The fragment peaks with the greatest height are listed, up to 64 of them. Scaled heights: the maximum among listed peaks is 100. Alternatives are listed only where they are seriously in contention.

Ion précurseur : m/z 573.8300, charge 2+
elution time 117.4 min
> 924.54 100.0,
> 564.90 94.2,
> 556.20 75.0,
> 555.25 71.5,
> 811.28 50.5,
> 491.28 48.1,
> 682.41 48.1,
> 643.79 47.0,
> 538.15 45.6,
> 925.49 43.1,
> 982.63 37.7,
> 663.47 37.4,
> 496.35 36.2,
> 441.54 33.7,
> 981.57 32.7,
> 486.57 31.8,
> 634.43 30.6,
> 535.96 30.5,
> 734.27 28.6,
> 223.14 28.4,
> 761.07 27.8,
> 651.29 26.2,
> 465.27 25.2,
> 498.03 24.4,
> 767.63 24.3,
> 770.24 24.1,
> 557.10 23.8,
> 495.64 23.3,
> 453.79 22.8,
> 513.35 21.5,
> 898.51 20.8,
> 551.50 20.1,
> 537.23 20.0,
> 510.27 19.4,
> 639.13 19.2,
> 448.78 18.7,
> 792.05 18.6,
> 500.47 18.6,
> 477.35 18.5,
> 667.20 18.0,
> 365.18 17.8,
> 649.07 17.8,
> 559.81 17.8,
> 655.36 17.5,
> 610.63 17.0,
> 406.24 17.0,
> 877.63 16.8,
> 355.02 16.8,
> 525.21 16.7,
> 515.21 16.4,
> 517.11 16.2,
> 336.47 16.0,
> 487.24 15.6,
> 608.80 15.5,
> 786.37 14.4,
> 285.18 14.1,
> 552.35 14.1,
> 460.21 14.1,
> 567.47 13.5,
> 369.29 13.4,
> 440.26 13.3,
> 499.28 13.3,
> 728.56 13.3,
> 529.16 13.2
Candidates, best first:
1. LRILGEELGF: very high
Molecular formula: C53H87N13O15; Precursor error: +0.9 ppm; Bonds covered: 4 of 9; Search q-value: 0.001; From protein: Apolipoprotein B-100 (APOB, P04114); Location: 777-786; Taxon: Homo sapiens; Residues the ladder does not order: L1-L4, G5-E6, E7-L8
Fragment annotation: 223.14 (y2) | 365.18 (b3-H2O) | 465.27 (y4) | 491.28 (b9 2+) | 496.35 (b4) | 564.90 (prec-H2O 2+) | 651.29 (y6) | 682.41 (b6) | 924.54 (b8) | 925.49 (b8 13C) | 981.57 (b9)

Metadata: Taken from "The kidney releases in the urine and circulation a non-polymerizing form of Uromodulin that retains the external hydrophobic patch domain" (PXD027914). Material from Homo sapiens was analysed. Digestion protease: chymotrypsin. Fragmentation = CID. Fragment m/z values are accurate only to about 0.5.